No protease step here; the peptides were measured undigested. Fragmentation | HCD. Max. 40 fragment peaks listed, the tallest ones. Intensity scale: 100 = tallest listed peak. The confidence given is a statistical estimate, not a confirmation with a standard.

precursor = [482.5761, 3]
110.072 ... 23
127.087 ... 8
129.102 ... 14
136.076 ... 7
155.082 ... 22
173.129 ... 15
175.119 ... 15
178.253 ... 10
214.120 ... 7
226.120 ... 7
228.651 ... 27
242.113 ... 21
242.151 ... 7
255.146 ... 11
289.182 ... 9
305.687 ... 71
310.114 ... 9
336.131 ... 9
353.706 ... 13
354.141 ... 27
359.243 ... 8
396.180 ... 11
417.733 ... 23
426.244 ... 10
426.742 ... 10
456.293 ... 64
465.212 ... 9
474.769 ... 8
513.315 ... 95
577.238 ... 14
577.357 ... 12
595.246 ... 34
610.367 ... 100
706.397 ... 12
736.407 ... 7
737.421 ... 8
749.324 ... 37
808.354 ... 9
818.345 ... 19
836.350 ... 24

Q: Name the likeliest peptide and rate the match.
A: DTHPGSPGSPGPALR
How sure: 0.99

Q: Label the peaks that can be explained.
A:
110.072 imm. H
127.087 internal-PG-CO
155.082 internal-PG
175.119 y1
226.120 internal-GPA
228.651 y4++
242.113 internal-PGS
305.687 y6++
336.131 b3-H2O
354.141 b3
359.243 y3
417.733 y9-NH3++
426.244 y9++
426.742 y9++ 13C
456.293 y4
513.315 y5
577.238 b6-H2O
595.246 b6
610.367 y6
736.407 y8-H2O
749.324 b8
808.354 a9
818.345 b9-H2O
836.350 b9

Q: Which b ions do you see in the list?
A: b3, b6, b8 and b9.